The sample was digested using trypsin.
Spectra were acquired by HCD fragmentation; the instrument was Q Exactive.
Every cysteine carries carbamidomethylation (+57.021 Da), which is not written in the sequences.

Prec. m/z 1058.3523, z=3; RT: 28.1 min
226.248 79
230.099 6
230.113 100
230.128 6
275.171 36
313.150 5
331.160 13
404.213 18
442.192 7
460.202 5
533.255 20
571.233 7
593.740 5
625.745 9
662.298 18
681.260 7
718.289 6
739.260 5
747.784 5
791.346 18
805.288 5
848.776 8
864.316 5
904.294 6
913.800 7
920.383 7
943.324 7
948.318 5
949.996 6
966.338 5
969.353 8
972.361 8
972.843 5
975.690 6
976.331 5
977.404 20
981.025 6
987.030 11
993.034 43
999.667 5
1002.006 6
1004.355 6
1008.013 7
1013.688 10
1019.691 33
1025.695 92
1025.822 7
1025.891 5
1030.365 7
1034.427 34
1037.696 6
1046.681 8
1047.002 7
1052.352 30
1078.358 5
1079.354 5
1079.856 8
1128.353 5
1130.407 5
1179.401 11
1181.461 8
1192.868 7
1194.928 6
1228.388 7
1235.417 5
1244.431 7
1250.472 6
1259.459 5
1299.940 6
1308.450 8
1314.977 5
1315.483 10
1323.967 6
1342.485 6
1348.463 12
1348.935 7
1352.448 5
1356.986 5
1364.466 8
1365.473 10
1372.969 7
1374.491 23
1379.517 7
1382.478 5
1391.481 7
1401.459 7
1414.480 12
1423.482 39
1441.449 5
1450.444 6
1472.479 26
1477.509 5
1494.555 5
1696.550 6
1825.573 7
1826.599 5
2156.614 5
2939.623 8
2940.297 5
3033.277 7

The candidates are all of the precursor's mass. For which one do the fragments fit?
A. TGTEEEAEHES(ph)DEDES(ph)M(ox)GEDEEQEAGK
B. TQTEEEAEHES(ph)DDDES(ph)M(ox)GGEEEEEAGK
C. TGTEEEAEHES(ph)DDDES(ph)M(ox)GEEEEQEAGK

Answer B: TQTEEEAEHES(ph)DDDES(ph)M(ox)GGEEEEEAGK.

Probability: 99%
Assigned peaks:
y3 275.171
y4 404.213
y5 533.255
y6 662.298
y7 791.346
y8 920.383
y9 977.404
y10 1034.427
y11 1181.461
y12 1348.463
y13 1477.509
y13++ 739.260
y19++ 1128.353
y20++ 1192.868
y21++ 1228.388
y25++ 1472.479
b2 230.113
b3 331.160
b4 460.202
b6 718.289
b14 1696.550
b14++ 848.776
b15 1825.573
y12-H3PO4 1250.472
y12-H3PO4++ 625.745
y13-H3PO4 1379.517
y14-H3PO4 1494.555
y14-H3PO4++ 747.784
y15-H3PO4++ 805.288
y19-H3PO4++ 1079.354
y21-H3PO4++ 1179.401
y23-H3PO4++ 1308.450
y24-H3PO4++ 1372.969
y25-H3PO4++ 1423.482
b3-H2O 313.150
b4-H2O 442.192
b5-H2O 571.233
b15-H3PO4++ 864.316
b15-H2O++ 904.294
b19-H3PO4++ 1078.358
parent-H3PO4+++ 1025.695
parent-H2O+++ 1052.352
y19-H3PO4++ M+1 1079.856